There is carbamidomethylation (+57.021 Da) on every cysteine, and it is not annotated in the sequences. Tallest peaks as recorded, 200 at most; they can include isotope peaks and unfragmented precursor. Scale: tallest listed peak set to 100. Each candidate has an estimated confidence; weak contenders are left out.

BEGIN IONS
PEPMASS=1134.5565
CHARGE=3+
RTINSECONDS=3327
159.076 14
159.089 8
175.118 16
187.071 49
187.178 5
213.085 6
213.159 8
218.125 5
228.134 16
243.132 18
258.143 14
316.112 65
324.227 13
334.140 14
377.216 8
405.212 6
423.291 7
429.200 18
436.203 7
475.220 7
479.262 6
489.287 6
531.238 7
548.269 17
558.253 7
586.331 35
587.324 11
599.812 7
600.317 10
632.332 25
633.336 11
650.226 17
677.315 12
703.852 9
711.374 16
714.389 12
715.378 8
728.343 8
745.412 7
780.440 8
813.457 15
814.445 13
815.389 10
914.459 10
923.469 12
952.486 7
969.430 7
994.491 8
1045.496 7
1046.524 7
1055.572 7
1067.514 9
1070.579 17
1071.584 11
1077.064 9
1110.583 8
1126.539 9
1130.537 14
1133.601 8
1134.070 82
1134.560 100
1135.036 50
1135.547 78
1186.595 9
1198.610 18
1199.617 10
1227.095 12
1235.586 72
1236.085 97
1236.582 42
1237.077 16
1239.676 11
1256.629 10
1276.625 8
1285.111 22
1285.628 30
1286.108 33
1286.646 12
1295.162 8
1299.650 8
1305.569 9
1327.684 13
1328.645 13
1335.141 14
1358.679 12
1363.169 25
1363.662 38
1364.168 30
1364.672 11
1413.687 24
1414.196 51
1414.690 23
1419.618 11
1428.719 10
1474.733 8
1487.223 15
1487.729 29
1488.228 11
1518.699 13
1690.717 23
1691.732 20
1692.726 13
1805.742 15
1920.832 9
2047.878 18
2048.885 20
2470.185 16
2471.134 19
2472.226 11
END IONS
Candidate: GEELFTGVVPILVELDGDVNGHKFSVSGEGEGD 0.90
Formula: C149H229N37O54; Mass error: +4.9 ppm; Share of listed intensity explained: 48%; Bonds covered: 15 of 32; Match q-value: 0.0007; Measured neutral mass: 3400.648 Da; Stretches of unproven order: G1-E2, G7-V8, P10-I11, L12-V13, E14-L15, G17-D18, G21-V26, S27-D33
Peak identities: {"159.076": "a2", "187.071": "b2", "213.159": "int. LV", "243.132": "int. EL", "258.143": "int. TGV", "316.112": "b3", "324.227": "int. PIL", "405.212": "int. FTGV", "429.200": "b4", "558.253": "b5-H2O", "650.226": "y7", "677.315": "b6", "815.389": "b8-H2O", "914.459": "b9-H2O", "1130.537": "y22(2+)", "1227.095": "y24-NH3(2+)", "1235.586": "y24(2+)", "1236.085": "y24(2+) iso1", "1236.582": "y24(2+) iso2", "1237.077": "y24(2+) iso3", "1276.625": "y25-NH3(2+)", "1285.111": "y25(2+)", "1305.569": "y13", "1363.169": "y27(2+)", "1363.662": "y27(2+) iso1", "1364.168": "y27(2+) iso2", "1364.672": "y27(2+) iso3", "1413.687": "y28(2+)", "1414.196": "y28(2+) iso1", "1414.690": "y28(2+) iso2", "1419.618": "y14", "1487.223": "y29(2+)", "1487.729": "y29(2+) iso1", "1488.228": "y29(2+) iso2", "1518.699": "y15", "1690.717": "y17", "1691.732": "y17 iso1", "1692.726": "y17 iso2", "1805.742": "y18", "2047.878": "y20", "2048.885": "y20 iso1", "2470.185": "y24"}

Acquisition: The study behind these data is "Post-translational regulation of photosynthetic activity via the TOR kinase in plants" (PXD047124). Organism: Nicotiana benthamiana. The sample: material: leaf; treatment: vehicle (DMSO). Proteins were digested with trypsin. Fragmentation by HCD; spectra measured on Q Exactive.